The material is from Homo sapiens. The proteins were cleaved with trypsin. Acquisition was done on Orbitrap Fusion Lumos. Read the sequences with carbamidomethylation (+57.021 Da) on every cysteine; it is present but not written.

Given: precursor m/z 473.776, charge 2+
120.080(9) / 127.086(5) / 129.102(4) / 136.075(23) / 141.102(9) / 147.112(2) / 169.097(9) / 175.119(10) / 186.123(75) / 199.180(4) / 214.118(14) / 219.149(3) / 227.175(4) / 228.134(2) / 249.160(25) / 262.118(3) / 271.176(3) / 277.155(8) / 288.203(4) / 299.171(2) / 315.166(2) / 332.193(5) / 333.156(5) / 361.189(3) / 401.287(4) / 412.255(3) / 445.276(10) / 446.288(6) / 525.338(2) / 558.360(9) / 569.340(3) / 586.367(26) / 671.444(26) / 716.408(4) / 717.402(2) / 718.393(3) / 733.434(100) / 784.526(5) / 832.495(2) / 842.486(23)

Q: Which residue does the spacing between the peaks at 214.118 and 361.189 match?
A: The step is 147.071; phenylalanine (F) has residue mass 147.068 and matches it.

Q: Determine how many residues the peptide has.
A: Peptide length = 8 residues.

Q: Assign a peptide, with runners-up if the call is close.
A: NVFNALIR
Certainty: confident

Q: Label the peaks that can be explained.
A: immonium F at 120.08, y1 at 175.12, a2 at 186.12, internal LI-CO at 199.18, b2 at 214.12, internal LI at 227.18, internal FN at 262.12, y2-NH3 at 271.18, y2 at 288.20, internal NAL at 299.17, internal FNA at 333.16, b3 at 361.19, y3 at 401.29, internal NALI at 412.26, y5-NH3 at 569.34, y5 at 586.37, y6-NH3 at 716.41, y6 at 733.43, y7 at 832.50